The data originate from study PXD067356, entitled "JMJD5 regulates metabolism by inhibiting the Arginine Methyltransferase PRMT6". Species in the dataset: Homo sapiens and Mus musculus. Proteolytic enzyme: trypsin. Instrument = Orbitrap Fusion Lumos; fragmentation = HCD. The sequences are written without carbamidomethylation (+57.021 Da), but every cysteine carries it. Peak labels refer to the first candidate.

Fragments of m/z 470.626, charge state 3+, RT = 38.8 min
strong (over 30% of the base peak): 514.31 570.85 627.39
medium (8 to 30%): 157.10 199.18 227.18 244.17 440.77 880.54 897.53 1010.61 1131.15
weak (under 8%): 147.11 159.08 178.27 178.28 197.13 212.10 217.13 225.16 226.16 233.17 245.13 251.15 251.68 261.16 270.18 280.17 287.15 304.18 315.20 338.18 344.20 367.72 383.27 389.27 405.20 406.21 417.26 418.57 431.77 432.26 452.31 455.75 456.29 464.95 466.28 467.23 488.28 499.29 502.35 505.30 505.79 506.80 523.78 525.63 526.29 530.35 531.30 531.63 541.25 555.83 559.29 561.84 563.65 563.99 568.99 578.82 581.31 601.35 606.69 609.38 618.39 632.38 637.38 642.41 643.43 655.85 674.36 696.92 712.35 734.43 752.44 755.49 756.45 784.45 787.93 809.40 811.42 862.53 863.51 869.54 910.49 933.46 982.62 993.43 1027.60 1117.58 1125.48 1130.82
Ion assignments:
m/z 570.85: y10++
m/z 627.39: b5
m/z 514.31: y9++
m/z 440.77: y8++
m/z 199.18: internal IL-CO
m/z 244.17: y2
m/z 880.54: y8
m/z 157.10: b1
m/z 227.18: internal IL
m/z 270.18: b2
m/z 233.17: internal LF-CO
m/z 561.84: y10-H2O++
m/z 226.16: y2-H2O
m/z 1027.60: y9
m/z 147.11: y1
m/z 637.38: internal PRKPSA
m/z 618.39: y11-H2O++
m/z 261.16: internal LF
m/z 499.29: y5
m/z 505.30: y9-H2O++
m/z 431.77: y8-H2O++
m/z 505.79: y9-NH3++
m/z 245.13: internal FP
m/z 632.38: b11++
m/z 464.95: prec-NH3+++
m/z 315.20: y3
m/z 217.13: internal FP-CO
m/z 383.27: b3
m/z 863.51: y8-NH3
m/z 862.53: y8-H2O
m/z 432.26: y8-NH3++
m/z 159.08: internal SA
m/z 609.38: b5-H2O
Suggested sequence: [Carbamyl]-LILFPRKPSAPK - 0.85
Molecular formula: C67H112N18O15
Calculated monoisotopic mass: 1408.8555 Da
Matched intensity: 64%
Neutral mass: 1408.856 Da
Order taken from the database: R6-K7, P8-S9